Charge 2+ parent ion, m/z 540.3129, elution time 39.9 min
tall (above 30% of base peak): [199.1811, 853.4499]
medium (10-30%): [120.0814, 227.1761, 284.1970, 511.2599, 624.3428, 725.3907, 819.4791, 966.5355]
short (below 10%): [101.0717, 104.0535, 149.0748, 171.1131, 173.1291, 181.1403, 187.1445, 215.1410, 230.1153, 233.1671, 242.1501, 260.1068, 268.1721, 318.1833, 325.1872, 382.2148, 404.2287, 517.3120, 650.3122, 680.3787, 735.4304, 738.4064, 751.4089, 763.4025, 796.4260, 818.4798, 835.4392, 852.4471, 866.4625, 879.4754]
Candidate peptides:
#1 ILGATIENSR[Label:13C(6)] | high
Molecular formula: C39[13C]6H80N14O16; Calculated mass: 1078.6078 Da; Taxon: Homo sapiens; Measured neutral mass: 1078.611 Da
Peak assignments:
171.1131 → int(LG)
181.1403 → y1
187.1445 → int(TI-CO)
199.1811 → a2
215.1410 → int(TI)
227.1761 → b2
230.1153 → int(GAT)
242.1501 → int(LGA)
268.1721 → y2
284.1970 → b3
382.2148 → y3
511.2599 → y4
624.3428 → y5
725.3907 → y6
796.4260 → y7
835.4392 → y8-H2O
853.4499 → y8
966.5355 → y9

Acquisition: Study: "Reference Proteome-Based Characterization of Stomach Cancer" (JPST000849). The sample originates from Homo sapiens. Experimental condition: strain: MKN-74; material: cells; health: stomach cancer; fraction: fraction 7. Proteolysis was carried out with trypsin. The instrument in this experiment was Q Exactive; ions were fragmented by HCD.